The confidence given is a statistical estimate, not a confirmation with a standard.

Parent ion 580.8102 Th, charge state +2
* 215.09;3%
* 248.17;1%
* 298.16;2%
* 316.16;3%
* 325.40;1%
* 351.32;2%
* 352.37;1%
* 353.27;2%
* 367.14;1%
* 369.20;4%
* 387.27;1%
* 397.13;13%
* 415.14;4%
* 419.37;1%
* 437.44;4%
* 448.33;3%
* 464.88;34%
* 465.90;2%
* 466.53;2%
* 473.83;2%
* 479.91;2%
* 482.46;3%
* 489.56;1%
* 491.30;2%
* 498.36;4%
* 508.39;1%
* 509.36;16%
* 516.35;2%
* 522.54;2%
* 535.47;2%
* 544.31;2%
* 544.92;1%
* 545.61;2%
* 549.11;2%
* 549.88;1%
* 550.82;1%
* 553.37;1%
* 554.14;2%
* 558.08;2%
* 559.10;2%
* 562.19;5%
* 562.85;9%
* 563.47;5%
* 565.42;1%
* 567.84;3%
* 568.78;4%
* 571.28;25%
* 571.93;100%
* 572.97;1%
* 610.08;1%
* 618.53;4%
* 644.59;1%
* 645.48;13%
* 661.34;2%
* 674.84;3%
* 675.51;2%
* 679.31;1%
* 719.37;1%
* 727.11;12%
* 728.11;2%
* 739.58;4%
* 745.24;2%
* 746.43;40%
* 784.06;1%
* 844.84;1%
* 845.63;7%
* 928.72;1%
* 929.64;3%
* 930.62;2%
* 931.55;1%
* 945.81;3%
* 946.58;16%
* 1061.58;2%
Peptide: VDTVTYDLTK(+6)
Probability: 99%
PTMs: a heavy SILAC label on K10 | Matched intensity: 59% | Cleavages seen: 6 of 9 | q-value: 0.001 | Protein: Phenylalanine--tRNA ligase alpha subunit (FRS2, P15625) | Protein positions: 51-60 | Organism: Saccharomyces cerevisiae | Neutral mass: 1159.606 Da
Identified fragments: y_4+ 482.46; y_5+ 645.48; y_6+ 746.43; y_7+ 845.63; y_8+ 946.58; y_8++ 473.83; y_9+ 1061.58; b_2+ 215.09; b_3+ 316.16; b_4+ 415.14; y_8-NH3+ 929.64; y_8-H2O++ 464.88; b_4-H2O+ 397.13; b_5-H2O+ 498.36; p-H2O++ 571.93; y_8-NH3+ iso1 930.62

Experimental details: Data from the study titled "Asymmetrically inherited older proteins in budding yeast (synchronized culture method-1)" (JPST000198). Sample: Saccharomyces cerevisiae. Sample details: material: mother cells; treatment: alpha-factor synchronization; time: one cell cycle after G1 release; fraction: fraction 2. Protease used: trypsin. Measured on LTQ Orbitrap. Fragment masses are of low resolution, good to about 0.5 m/z.